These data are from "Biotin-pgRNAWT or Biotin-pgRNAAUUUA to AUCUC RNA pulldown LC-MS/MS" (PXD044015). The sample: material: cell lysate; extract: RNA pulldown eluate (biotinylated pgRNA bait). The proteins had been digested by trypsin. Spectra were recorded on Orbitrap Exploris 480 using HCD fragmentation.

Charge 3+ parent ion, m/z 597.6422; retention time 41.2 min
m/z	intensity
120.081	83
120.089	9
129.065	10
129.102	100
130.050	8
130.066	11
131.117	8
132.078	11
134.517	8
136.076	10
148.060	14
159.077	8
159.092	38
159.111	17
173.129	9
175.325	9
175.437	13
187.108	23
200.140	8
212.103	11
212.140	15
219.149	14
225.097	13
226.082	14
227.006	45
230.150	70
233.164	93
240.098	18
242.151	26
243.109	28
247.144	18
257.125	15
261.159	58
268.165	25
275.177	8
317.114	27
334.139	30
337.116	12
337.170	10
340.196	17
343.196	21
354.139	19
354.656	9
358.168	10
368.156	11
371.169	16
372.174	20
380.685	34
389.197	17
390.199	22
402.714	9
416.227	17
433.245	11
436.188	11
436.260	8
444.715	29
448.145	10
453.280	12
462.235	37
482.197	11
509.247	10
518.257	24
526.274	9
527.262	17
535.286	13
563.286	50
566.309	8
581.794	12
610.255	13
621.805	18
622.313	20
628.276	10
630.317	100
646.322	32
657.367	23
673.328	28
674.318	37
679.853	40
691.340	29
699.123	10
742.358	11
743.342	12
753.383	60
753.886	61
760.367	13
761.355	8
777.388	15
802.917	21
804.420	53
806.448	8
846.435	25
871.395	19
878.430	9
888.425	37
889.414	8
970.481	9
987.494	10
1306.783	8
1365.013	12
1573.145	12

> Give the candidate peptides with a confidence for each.
FLEQQNQVLQTKWE - almost certain

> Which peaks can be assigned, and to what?
- 120.081: Imm-F
- 130.050: y1-H2O
- 148.060: y1
- 159.092: Imm-W
- 233.164: a2
- 261.159: b2
- 334.139: y2
- 337.170: y5-H2O^2
- 343.196: int(LQT)
- 371.169: int(QQN)
- 390.199: b3
- 402.714: y6^2
- 416.227: int(TKW)
- 462.235: y3
- 518.257: b4
- 563.286: y4
- 646.322: b5
- 673.328: y5-H2O
- 674.318: y5-NH3
- 691.340: y5
- 742.358: b6-H2O
- 743.342: b6-NH3
- 760.367: b6
- 804.420: y6
- 871.395: b7-NH3
- 888.425: b7
- 970.481: b8-NH3
- 987.494: b8

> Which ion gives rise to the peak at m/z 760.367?
m/z 760.367 = b6; the first 6 residues (FLEQQN), charge 1+.

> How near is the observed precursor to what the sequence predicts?
Using the theoretical m/z of 597.6406, one obtains an error of +2.7 ppm.

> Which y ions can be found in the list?
y1, y2, y3, y4, y5 and y6.

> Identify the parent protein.
Keratin, type II cytoskeletal 2 epidermal (KRT2, P35908), residues 198 to 211 (shared; other genes: 2).